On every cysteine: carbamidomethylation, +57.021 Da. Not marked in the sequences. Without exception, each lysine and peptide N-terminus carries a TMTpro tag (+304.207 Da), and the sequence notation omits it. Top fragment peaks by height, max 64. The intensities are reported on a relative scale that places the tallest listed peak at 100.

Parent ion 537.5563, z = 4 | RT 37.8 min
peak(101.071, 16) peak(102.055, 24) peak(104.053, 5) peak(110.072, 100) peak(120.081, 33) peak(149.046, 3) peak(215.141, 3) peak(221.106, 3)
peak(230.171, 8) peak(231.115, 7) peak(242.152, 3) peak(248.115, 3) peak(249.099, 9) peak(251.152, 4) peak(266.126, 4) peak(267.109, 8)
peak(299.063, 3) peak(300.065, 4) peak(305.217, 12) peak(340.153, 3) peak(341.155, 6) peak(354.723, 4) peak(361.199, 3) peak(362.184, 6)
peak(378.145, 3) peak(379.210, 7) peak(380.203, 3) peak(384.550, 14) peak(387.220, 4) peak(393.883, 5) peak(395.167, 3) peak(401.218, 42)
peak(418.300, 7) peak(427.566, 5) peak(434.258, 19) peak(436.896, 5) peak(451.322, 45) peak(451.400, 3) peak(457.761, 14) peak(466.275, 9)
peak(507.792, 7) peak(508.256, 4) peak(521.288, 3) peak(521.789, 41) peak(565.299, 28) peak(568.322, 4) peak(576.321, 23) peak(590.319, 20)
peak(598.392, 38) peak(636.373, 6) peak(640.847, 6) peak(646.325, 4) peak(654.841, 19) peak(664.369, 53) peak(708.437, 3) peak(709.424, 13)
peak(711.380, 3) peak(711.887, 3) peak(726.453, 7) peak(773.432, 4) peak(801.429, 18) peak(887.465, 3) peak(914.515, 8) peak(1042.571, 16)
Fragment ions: immonium Q at 101.071 | immonium E at 102.055 | immonium M at 104.053 | immonium H at 110.072 | immonium F at 120.081 | int(LQ) at 242.152 | int(HE-H2O) at 249.099 | int(HL) at 251.152 | int(QH) at 266.126 | int(HE) at 267.109 | cleaved tag at 305.217 | int(HLQ) at 379.210 | b7 3+ at 393.883 | int(QHE) at 395.167 | b4 2+ at 401.218 | b1 at 434.258 | b8 3+ at 436.896 | y1 at 451.322 | b5 2+ at 457.761 | int(LQHE) at 508.256 | b6 2+ at 521.789 | b2 at 565.299 | b7 2+ at 590.319 | y2 at 598.392 | a3 at 636.373 | b8-NH3 2+ at 646.325 | b8 2+ at 654.841 | b3 at 664.369 | y3-H2O at 708.437 | y3-NH3 at 709.424 | b9 2+ at 711.380 | b9 2+ iso1 at 711.887 | y3 at 726.453 | a4 at 773.432 | b4 at 801.429 | b5 at 914.515 | b6 at 1042.571
Call: EMVHLQHELQFK - almost certain, 99%
Modifications: only the fixed ones
Calculated monoisotopic mass: 2146.1854 Da
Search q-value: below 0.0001
Protein's organism: Mus musculus
Residues the ladder does not order: none

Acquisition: Taxon: Mus musculus. Sample details: material: medial prefrontal cortex. The sample was digested using trypsin. The mass spectrometer was Orbitrap Fusion Lumos.